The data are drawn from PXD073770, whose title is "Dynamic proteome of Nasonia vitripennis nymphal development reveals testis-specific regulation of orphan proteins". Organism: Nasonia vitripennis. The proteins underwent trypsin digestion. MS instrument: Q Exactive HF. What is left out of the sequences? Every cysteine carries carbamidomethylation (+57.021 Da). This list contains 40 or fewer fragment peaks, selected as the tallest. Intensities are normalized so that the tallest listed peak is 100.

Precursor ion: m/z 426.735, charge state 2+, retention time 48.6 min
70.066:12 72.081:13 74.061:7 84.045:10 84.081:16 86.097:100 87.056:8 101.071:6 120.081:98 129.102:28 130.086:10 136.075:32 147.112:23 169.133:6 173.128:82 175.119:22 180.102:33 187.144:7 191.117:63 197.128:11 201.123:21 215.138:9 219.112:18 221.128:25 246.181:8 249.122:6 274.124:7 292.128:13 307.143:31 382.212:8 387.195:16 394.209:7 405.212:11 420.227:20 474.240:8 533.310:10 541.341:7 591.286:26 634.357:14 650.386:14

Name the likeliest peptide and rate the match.
1. AFTLICK 99%

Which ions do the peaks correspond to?
  147.112 y1
  307.143 y2
  420.227 y3
  533.310 y4
  634.357 y5
  219.112 b2
  129.102 y1-18
  130.086 y1-17
  382.212 y6-18^2
  191.117 a2
  187.144 TL-28 internal
  197.128 TL-18 internal
  215.138 TL internal
  221.128 FT-28 internal
  249.122 FT internal
  274.124 IC internal
  74.061 T immonium
  84.081 K-17 immonium
  86.097 L/I immonium
  120.081 F immonium

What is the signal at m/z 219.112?
m/z 219.112 is identified as b2, representing the first 2 residues (AF), charge 1+.

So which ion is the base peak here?
m/z 86.097 is labelled L/I immonium, which refers to the immonium ion of leucine or isoleucine.

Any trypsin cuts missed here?
No, none.